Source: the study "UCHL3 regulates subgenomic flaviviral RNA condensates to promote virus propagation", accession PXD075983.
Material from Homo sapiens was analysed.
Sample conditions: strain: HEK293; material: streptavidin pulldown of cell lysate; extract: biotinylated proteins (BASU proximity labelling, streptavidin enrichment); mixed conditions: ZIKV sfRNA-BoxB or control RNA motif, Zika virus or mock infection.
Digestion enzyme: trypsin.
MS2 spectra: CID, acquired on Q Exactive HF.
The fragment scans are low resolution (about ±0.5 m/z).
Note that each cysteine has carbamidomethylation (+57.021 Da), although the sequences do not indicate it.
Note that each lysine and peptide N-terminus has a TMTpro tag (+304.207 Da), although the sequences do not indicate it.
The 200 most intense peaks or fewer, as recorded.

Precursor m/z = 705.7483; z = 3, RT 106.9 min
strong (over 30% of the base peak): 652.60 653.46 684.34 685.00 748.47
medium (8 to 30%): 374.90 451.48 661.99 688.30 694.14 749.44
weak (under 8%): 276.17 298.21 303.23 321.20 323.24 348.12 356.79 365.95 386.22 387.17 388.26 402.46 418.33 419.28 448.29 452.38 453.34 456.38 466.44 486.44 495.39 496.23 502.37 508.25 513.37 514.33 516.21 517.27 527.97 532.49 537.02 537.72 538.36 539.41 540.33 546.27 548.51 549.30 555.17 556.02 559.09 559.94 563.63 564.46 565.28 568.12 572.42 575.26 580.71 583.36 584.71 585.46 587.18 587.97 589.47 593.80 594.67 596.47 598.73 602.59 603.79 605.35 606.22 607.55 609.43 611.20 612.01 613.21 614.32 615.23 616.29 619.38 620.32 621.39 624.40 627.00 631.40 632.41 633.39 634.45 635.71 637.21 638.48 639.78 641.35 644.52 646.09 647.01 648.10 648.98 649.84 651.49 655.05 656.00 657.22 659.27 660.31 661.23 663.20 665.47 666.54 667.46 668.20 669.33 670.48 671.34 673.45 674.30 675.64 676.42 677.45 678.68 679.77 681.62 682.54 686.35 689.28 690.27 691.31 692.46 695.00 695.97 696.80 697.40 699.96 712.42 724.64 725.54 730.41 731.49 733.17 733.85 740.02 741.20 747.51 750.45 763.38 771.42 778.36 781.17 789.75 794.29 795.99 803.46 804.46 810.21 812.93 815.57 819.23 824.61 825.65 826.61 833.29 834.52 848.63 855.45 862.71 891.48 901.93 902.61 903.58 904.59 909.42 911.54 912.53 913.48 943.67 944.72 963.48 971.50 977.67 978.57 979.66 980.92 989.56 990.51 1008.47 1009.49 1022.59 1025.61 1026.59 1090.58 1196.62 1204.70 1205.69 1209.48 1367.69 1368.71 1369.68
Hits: {"NSIALVSTNYPLSK": 0.99}
Mods: only the fixed ones; Matched intensity: 28%; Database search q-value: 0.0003; Protein match: Spindle and kinetochore-associated protein 3 (SKA3, Q8IX90); Protein positions: 301-314; Organism: Homo sapiens
Fragment annotation: 374.90 y4(2+), 451.48 y1, 452.38 y1 13C, 456.38 y5(2+), 495.39 b7(2+), 538.36 y2, 539.41 y2 13C, 593.80 b9-H2O(2+), 684.34 b10(2+), 690.27 b4, 748.47 y4, 749.44 y4 13C, 803.46 b5, 804.46 b5 13C, 902.61 b6, 903.58 b6 13C, 911.54 y5, 912.53 y5 13C, 1367.69 b10